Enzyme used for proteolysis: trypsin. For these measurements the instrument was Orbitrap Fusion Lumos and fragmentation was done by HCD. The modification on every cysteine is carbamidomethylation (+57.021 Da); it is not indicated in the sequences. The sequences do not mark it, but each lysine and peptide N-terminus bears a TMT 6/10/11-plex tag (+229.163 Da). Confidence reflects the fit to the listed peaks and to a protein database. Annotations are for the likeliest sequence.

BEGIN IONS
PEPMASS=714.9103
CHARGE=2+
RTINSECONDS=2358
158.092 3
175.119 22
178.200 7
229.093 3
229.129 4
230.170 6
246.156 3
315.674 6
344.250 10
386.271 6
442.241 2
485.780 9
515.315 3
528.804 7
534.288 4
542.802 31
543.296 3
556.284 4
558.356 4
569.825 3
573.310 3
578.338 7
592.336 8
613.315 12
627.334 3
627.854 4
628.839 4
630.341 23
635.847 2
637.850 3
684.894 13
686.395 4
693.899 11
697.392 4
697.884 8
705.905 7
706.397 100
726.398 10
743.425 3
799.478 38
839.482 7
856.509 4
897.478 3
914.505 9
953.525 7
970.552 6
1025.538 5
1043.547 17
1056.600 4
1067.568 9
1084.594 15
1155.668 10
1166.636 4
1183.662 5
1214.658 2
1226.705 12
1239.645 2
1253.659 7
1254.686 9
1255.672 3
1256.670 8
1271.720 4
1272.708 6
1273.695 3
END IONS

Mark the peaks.
mz,ion
175.12,y1 +R
246.16,y2 +A
573.31,y5 +NNV
686.40,y6 +L
799.48,y7 +L
914.51,y8 +D
1043.55,y9 +E
386.27,b1 +R
515.32,b2 +E
630.34,b3 +D
743.43,b4 +L
856.51,b5 +L
970.55,b6 +N
485.78,b6++
1084.59,b7 +N
542.80,b7++
1183.66,b8 +V
592.34,b8++
627.85,b9++ +A
158.09,y1-NH3
229.13,y2-NH3
442.24,y4-NH3
556.28,y5-NH3
897.48,y8-NH3
1025.54,y9-H2O
613.32,b3-NH3
726.40,b4-NH3
839.48,b5-NH3
953.53,b6-NH3
1067.57,b7-NH3
534.29,b7-NH3++
1166.64,b8-NH3
1056.60,a7
1155.67,a8
705.91,prec-H2O++
706.40,prec-NH3++
229.09,NN internal
230.17,cleaved tag

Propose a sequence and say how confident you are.
  REDLLNNVAR (confidence 0.99)

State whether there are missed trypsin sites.
1, located after R1.

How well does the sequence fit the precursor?
Error +0.9 ppm vs. calculated m/z 714.9097.

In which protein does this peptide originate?
4-aminobutyrate aminotransferase, mitochondrial (Abat, P61922), residues 401 to 410.